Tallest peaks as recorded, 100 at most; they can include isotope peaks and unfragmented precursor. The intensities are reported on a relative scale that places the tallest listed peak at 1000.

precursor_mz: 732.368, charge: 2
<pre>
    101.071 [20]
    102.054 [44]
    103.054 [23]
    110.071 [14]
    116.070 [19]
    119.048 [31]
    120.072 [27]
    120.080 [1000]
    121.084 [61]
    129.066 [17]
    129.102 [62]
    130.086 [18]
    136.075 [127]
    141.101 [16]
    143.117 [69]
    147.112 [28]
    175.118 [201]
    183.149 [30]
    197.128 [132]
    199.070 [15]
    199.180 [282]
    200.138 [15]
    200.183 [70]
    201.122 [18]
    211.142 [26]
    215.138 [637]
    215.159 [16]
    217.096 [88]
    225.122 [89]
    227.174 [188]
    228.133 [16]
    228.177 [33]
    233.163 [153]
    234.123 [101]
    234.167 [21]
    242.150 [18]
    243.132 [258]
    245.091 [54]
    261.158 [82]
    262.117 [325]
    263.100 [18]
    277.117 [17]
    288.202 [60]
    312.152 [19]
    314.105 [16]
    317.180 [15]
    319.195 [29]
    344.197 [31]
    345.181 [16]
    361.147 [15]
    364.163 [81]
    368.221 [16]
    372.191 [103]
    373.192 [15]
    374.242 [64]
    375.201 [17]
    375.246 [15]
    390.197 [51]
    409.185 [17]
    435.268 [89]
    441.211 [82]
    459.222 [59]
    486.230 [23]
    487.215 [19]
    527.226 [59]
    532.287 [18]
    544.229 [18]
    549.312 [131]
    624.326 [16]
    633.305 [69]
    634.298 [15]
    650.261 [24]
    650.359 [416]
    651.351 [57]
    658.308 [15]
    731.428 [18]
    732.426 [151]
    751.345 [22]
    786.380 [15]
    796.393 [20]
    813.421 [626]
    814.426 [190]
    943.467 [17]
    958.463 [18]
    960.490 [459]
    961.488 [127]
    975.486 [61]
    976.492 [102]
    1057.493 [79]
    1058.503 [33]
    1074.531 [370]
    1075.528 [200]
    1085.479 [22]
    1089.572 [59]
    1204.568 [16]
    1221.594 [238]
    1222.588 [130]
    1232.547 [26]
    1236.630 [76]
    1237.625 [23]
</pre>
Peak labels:
y_1 +R 175.12
y_2 +I 288.20
y_3 +F 435.27
y_4 +N 549.31
y_5 +T 650.36
y_6 +Y 813.42
y_7 +F 960.49
y_8 +N 1074.53
y_9 +F 1221.59
b_2 +EL 243.13
b_3 +F 390.20
y_4-17 532.29
y_6-17 796.39
y_7-17 943.47
y_9-17 1204.57
b_2-18 225.12
b_3-18 372.19
b_4-18 486.23
b_4-17 487.22
b_5-18 633.31
a_1 102.05
a_2 215.14
int(LF-28) 233.16
int(FN-28) 234.12
int(LF) 261.16
int(FN) 262.12
int(LFN) 375.20
int(FNF) 409.19
immonium F 120.08
immonium Y 136.08
immonium F isotope 121.08
int(LF-28) isotope 234.17
b_3-18 isotope 373.19
y_6 isotope 814.43
y_7 isotope 961.49
y_8 isotope 1075.53
y_9 isotope 1222.59
Candidate sequences:
#1 ELFNFYTNFIR, probability 99%
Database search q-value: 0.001
Protein: 26S proteasome non-ATPase regulatory subunit 13 (psmD13, Q54NQ0)
Species: Dictyostelium discoideum

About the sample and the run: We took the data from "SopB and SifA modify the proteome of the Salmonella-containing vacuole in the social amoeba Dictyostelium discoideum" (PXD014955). Organisms in this study: Dictyostelium discoideum and Salmonella enterica subsp. enterica serovar Typhimurium str. 14028S. The study asks how the Salmonella Typhimurium effectors SopB and SifA remodel the Salmonella-containing vacuole in the amoeba Dictyostelium discoideum. Fractions enriched in the vacuoles were isolated from amoebae infected with wild-type, sopB or sifA bacteria and analysed by gel-fractionated shotgun proteomics. Sample conditions: fraction: gel slice 6. The digesting enzyme was trypsin. Fragmentation was carried out by HCD, with Q Exactive as the instrument.